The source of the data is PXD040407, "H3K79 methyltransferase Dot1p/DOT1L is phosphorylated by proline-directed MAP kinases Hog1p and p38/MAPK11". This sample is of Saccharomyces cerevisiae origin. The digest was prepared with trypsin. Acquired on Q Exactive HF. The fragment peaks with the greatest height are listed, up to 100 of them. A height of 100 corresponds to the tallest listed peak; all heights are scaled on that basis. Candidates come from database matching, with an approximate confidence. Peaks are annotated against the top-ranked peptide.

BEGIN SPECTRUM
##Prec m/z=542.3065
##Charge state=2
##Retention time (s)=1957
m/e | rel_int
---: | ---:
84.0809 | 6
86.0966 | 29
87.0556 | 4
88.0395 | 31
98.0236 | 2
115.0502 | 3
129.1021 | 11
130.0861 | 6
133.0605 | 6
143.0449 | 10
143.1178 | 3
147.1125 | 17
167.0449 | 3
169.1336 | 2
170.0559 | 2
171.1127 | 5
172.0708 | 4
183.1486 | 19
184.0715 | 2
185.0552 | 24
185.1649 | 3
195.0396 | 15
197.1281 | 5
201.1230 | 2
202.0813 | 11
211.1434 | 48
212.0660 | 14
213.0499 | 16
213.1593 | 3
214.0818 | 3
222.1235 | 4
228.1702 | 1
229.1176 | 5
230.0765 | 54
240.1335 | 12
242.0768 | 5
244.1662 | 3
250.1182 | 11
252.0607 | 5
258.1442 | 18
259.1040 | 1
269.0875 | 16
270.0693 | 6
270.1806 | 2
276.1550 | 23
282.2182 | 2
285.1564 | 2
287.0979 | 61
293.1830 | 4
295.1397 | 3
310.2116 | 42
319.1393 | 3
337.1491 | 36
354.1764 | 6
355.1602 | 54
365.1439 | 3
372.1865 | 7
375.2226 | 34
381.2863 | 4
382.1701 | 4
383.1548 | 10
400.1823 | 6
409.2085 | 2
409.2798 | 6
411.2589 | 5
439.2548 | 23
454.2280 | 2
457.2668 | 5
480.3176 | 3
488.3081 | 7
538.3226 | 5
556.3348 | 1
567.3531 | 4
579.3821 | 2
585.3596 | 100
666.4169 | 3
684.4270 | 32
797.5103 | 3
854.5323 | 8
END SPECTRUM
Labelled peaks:
mz,ion
147.1125,y(1) +K
276.1550,y(2) +E
375.2226,y(3) +V
488.3081,y(4) +L
585.3596,y(5) +P
293.1830,y(5)²⁺
684.4270,y(6) +V
797.5103,y(7) +L
854.5323,y(8) +G
230.0765,b(2) +DN
287.0979,b(3) +G
400.1823,b(4) +L
129.1021,y(1)-H2O
130.0861,y(1)-NH3
258.1442,y(2)-H2O
567.3531,y(5)-H2O
666.4169,y(6)-H2O
212.0660,b(2)-H2O
213.0499,b(2)-NH3
269.0875,b(3)-H2O
270.0693,b(3)-NH3
382.1701,b(4)-H2O
383.1548,b(4)-NH3
88.0395,a(1)
202.0813,a(2)
259.1040,a(3)
372.1865,a(4)
143.1178,internal GL-CO
169.1336,internal VP-CO
171.1127,internal GL
172.0708,internal NG
183.1486,internal PL-CO
185.1649,internal LV-CO
197.1281,internal VP
201.1230,internal VE-CO
211.1434,internal PL
213.1593,internal LV
229.1176,internal VE
270.1806,internal GLV
285.1564,internal NGL
310.2116,internal LVP
409.2798,internal VPLV
439.2548,internal PLVE
84.0809,immonium K-NH3
86.0966,immonium L/I
87.0556,immonium N
Candidate: DNGLVPLVEK (prob. 99%)
Modified residues: none
Chemical formula: C48H82N12O16
Precursor error: +1.2 ppm
Bonds covered: 8 of 9
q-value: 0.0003
Taxon: Saccharomyces cerevisiae